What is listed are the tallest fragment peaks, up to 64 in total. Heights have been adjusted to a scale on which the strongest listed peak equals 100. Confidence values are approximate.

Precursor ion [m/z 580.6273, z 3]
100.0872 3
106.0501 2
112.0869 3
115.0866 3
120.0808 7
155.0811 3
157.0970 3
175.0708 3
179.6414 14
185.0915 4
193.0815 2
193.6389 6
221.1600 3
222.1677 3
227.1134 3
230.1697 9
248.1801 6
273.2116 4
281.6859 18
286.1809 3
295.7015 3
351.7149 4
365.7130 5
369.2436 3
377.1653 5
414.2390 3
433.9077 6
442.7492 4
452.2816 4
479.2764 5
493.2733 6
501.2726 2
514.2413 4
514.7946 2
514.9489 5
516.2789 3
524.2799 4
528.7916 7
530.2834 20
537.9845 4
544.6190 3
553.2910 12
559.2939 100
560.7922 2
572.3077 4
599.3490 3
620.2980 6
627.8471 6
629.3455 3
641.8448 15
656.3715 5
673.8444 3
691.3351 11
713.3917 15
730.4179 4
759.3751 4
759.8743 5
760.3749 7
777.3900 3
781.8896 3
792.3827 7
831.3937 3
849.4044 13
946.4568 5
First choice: (+229.16)-RM(+15.99)FGGPGTASRPSSS (very strong)
Modified residues: a TMT 6/10/11-plex tag on the N-terminus and oxidation on M2
Formula: C69[13C]4H119N22[15N]O24S
Precursor error: -1.3 ppm
Intensity explained: 45%
Backbone bonds with an ion: 9 of 14
Protein match: Vimentin (VIM, P08670)
Protein positions: 13-27
Observed mass: 1738.860 Da
Order taken from the database: M2-G5, S10-R11, P12-S13
Fragment matches:
100.0872 3 ?
106.0501 2 y1
112.0869 3 immonium R-NH3
115.0866 3 ?
120.0808 7 immonium F
155.0811 3 ?
157.0970 3 ?
175.0708 3 y2-H2O
179.6414 14 ?
185.0915 4 ?
193.0815 2 y2
193.6389 6 b1²⁺
221.1600 3 ?
222.1677 3 ?
227.1134 3 ?
230.1697 9 whole tag
248.1801 6 ?
273.2116 4 ?
281.6859 18 ?
286.1809 3 ?
295.7015 3 ?
351.7149 4 ?
365.7130 5 ?
369.2436 3 ?
377.1653 5 y4
414.2390 3 ?
433.9077 6 ?
442.7492 4 ?
452.2816 4 ?
479.2764 5 ?
493.2733 6 ?
501.2726 2 ?
514.2413 4 ?
514.7946 2 ?
514.9489 5 ?
516.2789 3 b2-NH3
524.2799 4 ?
528.7916 7 ?
530.2834 20 ?
537.9845 4 ?
544.6190 3 ?
553.2910 12 ?
559.2939 100 precursor-CH4SO³⁺
560.7922 2 b9²⁺
572.3077 4 ?
599.3490 3 ?
620.2980 6 y6
627.8471 6 ?
629.3455 3 ?
641.8448 15 ?
656.3715 5 ?
673.8444 3 b11-NH3²⁺
691.3351 11 y7
713.3917 15 ?
730.4179 4 b5-CH4SO
759.3751 4 ?
759.8743 5 ?
760.3749 7 ?
777.3900 3 b5-NH3
781.8896 3 ?
792.3827 7 y8
831.3937 3 y9-H2O
849.4044 13 y9
946.4568 5 y10

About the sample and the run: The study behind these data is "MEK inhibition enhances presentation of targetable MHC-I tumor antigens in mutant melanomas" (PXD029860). Sample: Homo sapiens. Conditions of this sample: strain: SK-MEL-2; material: melanoma cells. Cleavage enzyme: trypsin. Measured on Orbitrap Exploris 480 (HCD).